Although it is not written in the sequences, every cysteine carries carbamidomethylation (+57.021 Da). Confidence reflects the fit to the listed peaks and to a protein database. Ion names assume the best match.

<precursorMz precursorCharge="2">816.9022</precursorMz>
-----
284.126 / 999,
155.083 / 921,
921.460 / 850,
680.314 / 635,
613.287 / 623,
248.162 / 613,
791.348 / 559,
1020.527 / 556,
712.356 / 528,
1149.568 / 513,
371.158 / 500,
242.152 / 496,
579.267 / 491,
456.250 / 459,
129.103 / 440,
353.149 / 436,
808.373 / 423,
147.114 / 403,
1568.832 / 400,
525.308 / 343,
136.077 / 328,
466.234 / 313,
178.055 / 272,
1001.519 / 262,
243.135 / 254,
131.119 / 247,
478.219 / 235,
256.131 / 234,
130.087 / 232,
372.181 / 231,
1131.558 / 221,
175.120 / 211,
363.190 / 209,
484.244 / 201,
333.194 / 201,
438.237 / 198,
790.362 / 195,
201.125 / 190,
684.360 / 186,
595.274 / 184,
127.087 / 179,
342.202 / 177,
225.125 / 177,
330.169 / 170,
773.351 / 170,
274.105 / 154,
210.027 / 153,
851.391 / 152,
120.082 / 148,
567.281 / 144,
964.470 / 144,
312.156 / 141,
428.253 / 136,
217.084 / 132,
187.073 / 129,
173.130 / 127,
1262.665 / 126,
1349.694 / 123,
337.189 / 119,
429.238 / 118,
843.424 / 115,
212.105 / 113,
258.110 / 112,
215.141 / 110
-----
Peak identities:
mz,ion
147.114,y1 +K
248.162,y2 +T
363.190,y3 +D
478.219,y4 +D
579.267,y5 +T
680.314,y6 +T
808.373,y7 +Q
921.460,y8 +I
1020.527,y9 +V
1149.568,y10 +E
1262.665,y11 +L
1349.694,y12 +S
155.083,b2 +PG
284.126,b3 +E
371.158,b4 +S
484.244,b5 +L
613.287,b6 +E
712.356,b7 +V
129.103,y1-H2O
130.087,y1-NH3
790.362,y7-H2O
791.348,y7-NH3
1131.558,y10-H2O
353.149,b4-H2O
466.234,b5-H2O
595.274,b6-H2O
127.087,a2
256.131,a3
456.250,a5
684.360,a7
173.130,internal SL-CO
187.073,internal GE
201.125,internal SL
215.141,internal LE-CO
217.084,internal ES
225.125,internal LE-H2O
242.152,internal IQ
243.135,internal LE
274.105,internal GES
312.156,internal ESL-H2O
330.169,internal ESL
342.202,internal LEV
429.238,internal SLEV
First choice: PGESLEVIQTTDDTK (very strong)
Mods: none
Formula: C68H113N17O29
Theoretical neutral mass: 1631.7890 Da
Precursor mass error: +0.5 ppm
Explained intensity: 78%
Bonds covered: 13 of 14
Protein's organism: Homo sapiens
Observed mass: 1631.790 Da

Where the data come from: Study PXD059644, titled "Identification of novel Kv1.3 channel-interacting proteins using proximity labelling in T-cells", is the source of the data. Species of origin: Homo sapiens. Conditions of this sample: strain: Jurkat clone E6-1; material: cells; medium: RPMI-1640 with 10% FBS. The peptides result from digestion with trypsin. The peptides were measured on Q Exactive. Where isotope peaks gave a fragment's charge, it was converted to its singly charged m/z.